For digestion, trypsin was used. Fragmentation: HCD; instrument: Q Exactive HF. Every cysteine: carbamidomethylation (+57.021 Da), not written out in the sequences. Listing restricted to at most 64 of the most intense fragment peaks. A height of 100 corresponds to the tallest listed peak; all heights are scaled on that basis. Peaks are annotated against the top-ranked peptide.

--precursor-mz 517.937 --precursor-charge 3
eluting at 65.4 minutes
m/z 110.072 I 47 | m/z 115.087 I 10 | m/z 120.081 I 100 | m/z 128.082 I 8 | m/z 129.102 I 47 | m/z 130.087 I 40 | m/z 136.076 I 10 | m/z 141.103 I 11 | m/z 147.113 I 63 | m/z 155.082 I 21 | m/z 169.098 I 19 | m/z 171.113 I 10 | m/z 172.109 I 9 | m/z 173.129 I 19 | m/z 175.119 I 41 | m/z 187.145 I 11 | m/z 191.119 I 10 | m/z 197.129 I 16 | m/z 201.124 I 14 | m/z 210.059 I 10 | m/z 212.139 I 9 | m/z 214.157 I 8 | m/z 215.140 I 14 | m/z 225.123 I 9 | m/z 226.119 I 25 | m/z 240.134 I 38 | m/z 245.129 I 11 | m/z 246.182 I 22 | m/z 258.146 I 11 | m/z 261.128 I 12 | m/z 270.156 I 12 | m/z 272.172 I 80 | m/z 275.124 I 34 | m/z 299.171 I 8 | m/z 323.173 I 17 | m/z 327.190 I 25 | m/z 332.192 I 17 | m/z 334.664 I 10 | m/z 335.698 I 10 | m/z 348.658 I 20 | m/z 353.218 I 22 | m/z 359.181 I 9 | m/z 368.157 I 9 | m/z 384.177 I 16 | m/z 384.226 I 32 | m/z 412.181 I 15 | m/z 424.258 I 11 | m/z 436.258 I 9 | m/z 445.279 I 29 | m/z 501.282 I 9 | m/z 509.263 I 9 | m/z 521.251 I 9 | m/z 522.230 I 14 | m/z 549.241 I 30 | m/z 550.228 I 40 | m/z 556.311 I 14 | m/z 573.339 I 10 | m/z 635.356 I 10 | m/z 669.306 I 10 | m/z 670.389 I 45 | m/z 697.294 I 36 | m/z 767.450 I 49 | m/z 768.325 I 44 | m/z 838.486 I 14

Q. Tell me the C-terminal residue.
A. Lysine (K).

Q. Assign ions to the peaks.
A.
- y1, 147.113
- y3, 332.192
- y4, 445.279
- y5, 573.339
- y6, 670.389
- y6^2, 335.698
- y7, 767.450
- y7^2, 384.226
- y8, 838.486
- y1-18, 129.102
- y1-17, 130.087
- y2-17, 258.146
- y5-17, 556.311
- y6-17^2, 327.190
- b4-18, 412.181
- b5-18, 549.241
- b5-17, 550.228
- b5-18^2, 275.124
- b6-17, 697.294
- b6-18^2, 348.658
- b7-17, 768.325
- b7-18^2, 384.177
- a2, 172.109
- internal-AP-28, 141.103
- internal-AP, 169.098
- internal-LG, 171.113
- internal-PQ, 226.119
- internal-QLG, 299.171
- internal-PPQ, 323.173
- internal-TEH, 368.157
- internal-PPQL, 436.258
- H immonium, 110.072
- F immonium, 120.081

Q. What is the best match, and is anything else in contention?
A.
* QATEHFAPPQLGQK	almost certain

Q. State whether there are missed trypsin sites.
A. Count: 0.